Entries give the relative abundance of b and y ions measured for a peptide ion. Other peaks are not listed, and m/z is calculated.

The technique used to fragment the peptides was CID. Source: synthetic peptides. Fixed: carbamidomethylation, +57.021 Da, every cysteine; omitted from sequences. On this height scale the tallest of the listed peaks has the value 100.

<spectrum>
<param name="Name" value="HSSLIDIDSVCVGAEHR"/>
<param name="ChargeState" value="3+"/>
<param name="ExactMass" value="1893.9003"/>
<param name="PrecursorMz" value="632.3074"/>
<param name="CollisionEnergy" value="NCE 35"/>
<mz_array>213.111 225.098 285.143 312.130 312.178 327.166 334.677 383.708 414.693 425.214 441.220 441.222 464.227 507.743 512.258 534.272 538.298 565.256 569.279 614.287 621.798 653.325 663.822 668.347 679.312 692.332 735.854 766.409 792.372 792.396 828.378 835.912 860.902 879.428 881.436 927.447 968.468 1014.479 1067.537 1129.505 1227.567 1242.590 1326.636 1383.657 1454.694 1470.701 1583.737 1583.785</mz_array>
<intensity_array>1 9 6 18 18 1 7 7 24 4 12 12 7 18 16 3 16 9 100 25 26 27 3 37 9 3 9 13 8 8 71 84 7 47 18 4 13 7 16 6 5 1 2 1 1 1 1 1</intensity_array>
<label>"b4++" "b2+" "y5++" "b3+" "y2+" "b6++" "y6++" "b7++" "y7++" "b4+" "y3+" "b8++" "y8++" "y9++" "y4+" "b10++" "b5+" "y10++" "y5+" "b11++" "y11++" "b6+" "b12++" "y6+" "y12++" "b13++" "y13++" "b7+" "b15++" "y14++" "y7+" "y15++" "b16++" "y16++" "b8+" "y8+" "b9+" "y9+" "b10+" "y10+" "b11+" "y11+" "b12+" "b13+" "b14+" "y13+" "b15+" "y14+"</label>
</spectrum>

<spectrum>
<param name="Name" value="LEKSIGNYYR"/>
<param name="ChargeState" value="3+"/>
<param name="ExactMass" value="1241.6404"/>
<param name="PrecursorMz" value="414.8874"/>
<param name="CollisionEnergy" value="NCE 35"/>
<mz_array>175.119 186.118 243.134 251.126 286.176 308.148 314.687 336.659 338.182 371.229 371.708 393.201 436.717 453.240 458.261 500.764 501.246 565.285 571.345 615.289 628.366 672.310 742.409 785.394 872.426 905.473 1068.536</mz_array>
<intensity_array>2 1 10 3 1 2 1 2 16 1 2 1 1 1 2 100 100 30 2 4 4 4 2 1 2 1 1</intensity_array>
<label>"y1+" "b3++" "b2+" "y3++" "b5++" "y4++" "b6++" "y5++" "y2+" "b3+" "b7++" "y6++" "y7++" "b8++" "b4+" "y8++" "y3+" "y9++" "b5+" "y4+" "b6+" "y5+" "b7+" "y6+" "y7+" "b8+" "b9+"</label>
</spectrum>

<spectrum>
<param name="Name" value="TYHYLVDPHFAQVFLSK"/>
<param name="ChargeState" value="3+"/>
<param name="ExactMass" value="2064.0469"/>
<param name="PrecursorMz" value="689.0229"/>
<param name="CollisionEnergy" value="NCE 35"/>
<mz_array>234.145 247.652 265.118 297.186 347.229 361.216 389.200 402.177 470.269 494.297 495.240 538.798 563.769 565.241 587.324 593.366 637.304 644.838 678.325 694.372 721.424 736.852 750.914 777.393 786.386 792.461 832.446 859.920 892.420 900.975 916.462 939.530 959.978 989.473 1076.589 1173.641 1273.600 1288.668 1387.737 1500.821</mz_array>
<intensity_array>1 1 1 1 1 1 1 1 1 1 1 2 1 1 100 1 1 1 1 1 1 1 1 2 1 1 3 1 42 1 1 4 1 1 1 1 1 1 1 1</intensity_array>
<label>"y2+" "y4++" "b2+" "y5++" "y3+" "y6++" "b6++" "b3+" "y8++" "y4+" "b8++" "y9++" "b9++" "b4+" "y10++" "y5+" "b10++" "y11++" "b5+" "y12++" "y6+" "b12++" "y13++" "b6+" "b13++" "y7+" "y14++" "b14++" "b7+" "y15++" "b15++" "y8+" "b16++" "b8+" "y9+" "y10+" "b10+" "y11+" "y12+" "y13+"</label>
</spectrum>

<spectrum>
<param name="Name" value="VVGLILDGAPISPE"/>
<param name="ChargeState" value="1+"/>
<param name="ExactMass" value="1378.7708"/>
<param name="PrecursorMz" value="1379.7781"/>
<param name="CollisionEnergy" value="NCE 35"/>
<mz_array>445.229 482.334 542.282 595.418 613.319 670.341 710.445 767.466 785.368 838.503 898.452 935.556 1011.536 1048.640 1124.620 1135.672 1181.641 1232.725 1280.710</mz_array>
<intensity_array>1 3 24 6 10 3 3 9 35 100 32 11 10 70 3 72 20 6 1</intensity_array>
<label>"y4+" "b5+" "y5+" "b6+" "y6+" "y7+" "b7+" "b8+" "y8+" "b9+" "y9+" "b10+" "y10+" "b11+" "y11+" "b12+" "y12+" "b13+" "y13+"</label>
</spectrum>

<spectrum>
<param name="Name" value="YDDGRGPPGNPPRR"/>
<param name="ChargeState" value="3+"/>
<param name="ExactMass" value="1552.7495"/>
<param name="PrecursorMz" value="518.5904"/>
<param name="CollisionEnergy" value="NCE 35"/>
<mz_array>166.114 175.119 214.640 263.166 279.098 304.127 320.188 331.220 332.638 348.699 381.164 394.124 397.225 428.273 429.691 445.751 451.146 458.201 474.262 515.223 525.326 552.313 563.749 580.823 607.247 612.276 638.337 639.369 664.269 690.326 695.850 696.390 761.321 793.443 858.374 890.495 915.396 947.517 1029.438 1103.618 1126.491 1223.544</mz_array>
<intensity_array>1 24 6 65 12 2 10 8 1 4 5 6 11 31 9 33 2 9 100 1 28 5 6 18 18 2 26 6 13 39 7 10 5 3 1 1 10 1 31 1 1 1</intensity_array>
<label>"y2++" "y1+" "y3++" "y4++" "b2+" "b5++" "y5++" "y2+" "b6++" "y6++" "b7++" "b3+" "y7++" "y3+" "b8++" "y8++" "b4+" "b9++" "y9++" "b10++" "y4+" "y10++" "b11++" "y11++" "b5+" "b12++" "y12++" "y5+" "b6+" "b13++" "y13++" "y6+" "b7+" "y7+" "b8+" "y8+" "b9+" "y9+" "b10+" "y10+" "b11+" "b12+"</label>
</spectrum>

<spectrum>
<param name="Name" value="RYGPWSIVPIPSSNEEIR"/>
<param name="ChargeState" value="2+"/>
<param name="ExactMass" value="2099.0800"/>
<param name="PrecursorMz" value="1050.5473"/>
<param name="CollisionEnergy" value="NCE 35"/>
<mz_array>288.203 320.172 377.193 417.246 474.246 546.288 571.296 585.327 660.325 660.331 677.369 677.372 747.357 747.363 834.395 842.428 860.441 862.454 906.949 931.448 959.510 963.491 972.497 1044.532 1056.562 1141.585 1169.647 1240.653 1266.699 1353.731 1353.737 1440.763 1440.769 1554.806 1626.849 1683.849 1723.901 1780.923 1812.891 1925.976 1943.986</mz_array>
<intensity_array>1 2 1 9 1 2 1 1 6 6 1 1 13 13 3 3 16 1 1 56 62 2 2 3 2 100 62 25 1 15 15 12 12 5 1 19 3 12 56 16 14</intensity_array>
<label>"y2+" "b2+" "b3+" "y3+" "b4+" "y4+" "y10++" "b10++" "b5+" "y5+" "b12++" "y12++" "b6+" "y6+" "y7+" "b15++" "b7+" "y15++" "b16++" "y8+" "b8+" "b17++" "y17++" "y9+" "b9+" "y10+" "b10+" "y11+" "b11+" "b12+" "y12+" "b13+" "y13+" "b14+" "y14+" "b15+" "y15+" "y16+" "b16+" "b17+" "y17+"</label>
</spectrum>

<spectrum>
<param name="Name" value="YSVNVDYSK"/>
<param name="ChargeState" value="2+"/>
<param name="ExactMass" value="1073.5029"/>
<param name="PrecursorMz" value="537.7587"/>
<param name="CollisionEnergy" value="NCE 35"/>
<mz_array>234.145 251.103 306.155 350.171 363.177 397.208 412.711 456.227 464.214 512.235 563.282 611.304 678.309 725.346 824.415 841.373 911.447 928.405</mz_array>
<intensity_array>7 35 1 3 1 17 14 1 10 47 10 25 10 77 100 4 28 2</intensity_array>
<label>"y2+" "b2+" "y5++" "b3+" "y6++" "y3+" "y7++" "y8++" "b4+" "y4+" "b5+" "y5+" "b6+" "y6+" "y7+" "b7+" "y8+" "b8+"</label>
</spectrum>

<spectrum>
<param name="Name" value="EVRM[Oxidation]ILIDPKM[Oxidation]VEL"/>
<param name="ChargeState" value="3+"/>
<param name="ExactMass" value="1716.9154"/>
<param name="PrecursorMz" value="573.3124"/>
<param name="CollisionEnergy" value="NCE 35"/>
<mz_array>193.113 229.118 261.145 266.631 318.175 323.173 360.213 366.702 379.715 385.219 424.215 436.257 480.757 493.771 507.248 532.255 537.299 542.297 593.841 606.344 635.343 645.339 667.359 679.862 729.396 732.396 745.409 758.423 793.918 794.944 847.423 871.507 960.507 986.534 1073.591 1211.682</mz_array>
<intensity_array>1 1 1 1 1 1 1 3 7 1 3 7 3 11 1 1 1 1 1 1 1 2 1 4 23 7 1 4 100 15 6 3 3 3 1 1</intensity_array>
<label>"b3++" "b2+" "y2+" "b4++" "y5++" "b5++" "y3+" "y6++" "b6++" "b3+" "y7++" "b7++" "y8++" "b8++" "y4+" "b4+" "y9++" "b9++" "y10++" "b10++" "y5+" "b5+" "y11++" "b11++" "b12++" "y6+" "y12++" "b6+" "b13++" "y13++" "y7+" "b7+" "y8+" "b8+" "y9+" "b10+"</label>
</spectrum>

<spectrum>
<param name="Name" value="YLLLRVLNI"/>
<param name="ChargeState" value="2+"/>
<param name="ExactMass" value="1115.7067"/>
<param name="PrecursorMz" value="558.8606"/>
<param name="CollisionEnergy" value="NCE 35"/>
<mz_array>246.145 277.155 330.216 359.229 364.245 379.750 390.239 420.787 458.297 477.329 493.313 503.323 614.398 659.424 727.482 758.492 840.567 871.576 953.651 985.619</mz_array>
<intensity_array>43 45 1 7 1 1 19 9 9 1 54 9 27 17 38 18 96 100 3 12</intensity_array>
<label>"y2+" "b2+" "b5++" "y3+" "y6++" "b6++" "b3+" "y7++" "y4+" "y8++" "b8++" "b4+" "y5+" "b5+" "y6+" "b6+" "y7+" "b7+" "y8+" "b8+"</label>
</spectrum>